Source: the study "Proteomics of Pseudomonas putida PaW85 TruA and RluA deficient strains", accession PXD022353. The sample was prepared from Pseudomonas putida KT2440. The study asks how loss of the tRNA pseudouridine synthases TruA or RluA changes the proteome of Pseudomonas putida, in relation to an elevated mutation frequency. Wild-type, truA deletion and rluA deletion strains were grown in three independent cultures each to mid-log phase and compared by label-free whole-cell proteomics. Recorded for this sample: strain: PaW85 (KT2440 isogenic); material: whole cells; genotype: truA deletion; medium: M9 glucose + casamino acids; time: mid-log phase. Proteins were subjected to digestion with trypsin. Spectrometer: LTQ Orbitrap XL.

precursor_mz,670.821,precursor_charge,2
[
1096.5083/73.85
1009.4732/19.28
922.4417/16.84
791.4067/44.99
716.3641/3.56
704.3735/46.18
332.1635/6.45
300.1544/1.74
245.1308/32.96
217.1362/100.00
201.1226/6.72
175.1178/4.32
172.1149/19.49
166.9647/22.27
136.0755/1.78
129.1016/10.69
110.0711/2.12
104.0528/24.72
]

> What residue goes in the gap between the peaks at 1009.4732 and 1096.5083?
The peaks are 87.0351 apart, matching serine (S) with residue mass 87.0320.

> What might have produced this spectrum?
MLSSMSPSLMTR
Confidence: 0.99

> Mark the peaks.
217.14: a2
1096.51: y10
704.37: y6
791.41: y7
245.13: b2
104.05: immonium M
1009.47: y9
922.44: y8
201.12: internal LS
332.16: b3
175.12: y1

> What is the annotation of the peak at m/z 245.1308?
The ion at m/z 245.1308 is b2, corresponding to the first 2 residues (ML), charge 1+.

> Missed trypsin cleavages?
No.